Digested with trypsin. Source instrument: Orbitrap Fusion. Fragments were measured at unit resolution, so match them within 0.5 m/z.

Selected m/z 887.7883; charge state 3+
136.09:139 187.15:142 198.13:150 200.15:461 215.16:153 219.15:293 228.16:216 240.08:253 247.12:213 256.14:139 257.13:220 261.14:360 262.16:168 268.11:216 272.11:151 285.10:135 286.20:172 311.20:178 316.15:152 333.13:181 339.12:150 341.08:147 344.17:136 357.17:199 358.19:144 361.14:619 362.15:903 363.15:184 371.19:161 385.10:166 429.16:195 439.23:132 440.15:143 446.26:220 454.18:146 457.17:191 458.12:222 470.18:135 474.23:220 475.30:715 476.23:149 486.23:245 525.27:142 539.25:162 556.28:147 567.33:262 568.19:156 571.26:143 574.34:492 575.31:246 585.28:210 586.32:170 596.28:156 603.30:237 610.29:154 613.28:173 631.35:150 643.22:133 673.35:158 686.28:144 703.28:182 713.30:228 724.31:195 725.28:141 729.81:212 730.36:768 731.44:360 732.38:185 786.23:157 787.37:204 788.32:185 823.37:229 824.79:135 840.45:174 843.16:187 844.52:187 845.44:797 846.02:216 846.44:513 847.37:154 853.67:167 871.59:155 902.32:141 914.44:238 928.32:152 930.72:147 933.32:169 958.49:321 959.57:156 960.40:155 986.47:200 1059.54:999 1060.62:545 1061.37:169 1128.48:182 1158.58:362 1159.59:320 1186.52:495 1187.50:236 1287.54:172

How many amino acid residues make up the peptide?
A total of 25 residues.

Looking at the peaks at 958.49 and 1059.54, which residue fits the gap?
The observed gap, 101.05, agrees with the residue mass of threonine (T), 101.05.

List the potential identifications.
VFNINDNNSTQQQVTIDGVVITGGK
ID confidence: 99%
Competing matches: -

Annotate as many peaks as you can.
mz,ion
247.12,b2
261.14,y3
333.13,a3
344.17,y4-H2O or b3-NH3
361.14,b3
362.15,y4
363.15,y4+i
446.26,a4
457.17,b4-NH3 or y5-H2O
474.23,b4
475.30,y5
476.23,y5+i
556.28,y6-H2O
574.34,y6
575.31,y6+i
673.35,y7
686.28,b6-NH3
703.28,b6
730.36,y8
731.44,y8+i
845.44,y9
958.49,y10
959.57,y10+i
1059.54,y11
1060.62,y11+i
1158.58,y12
1159.59,y12+i

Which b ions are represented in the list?
b2, b3, b4 and b6.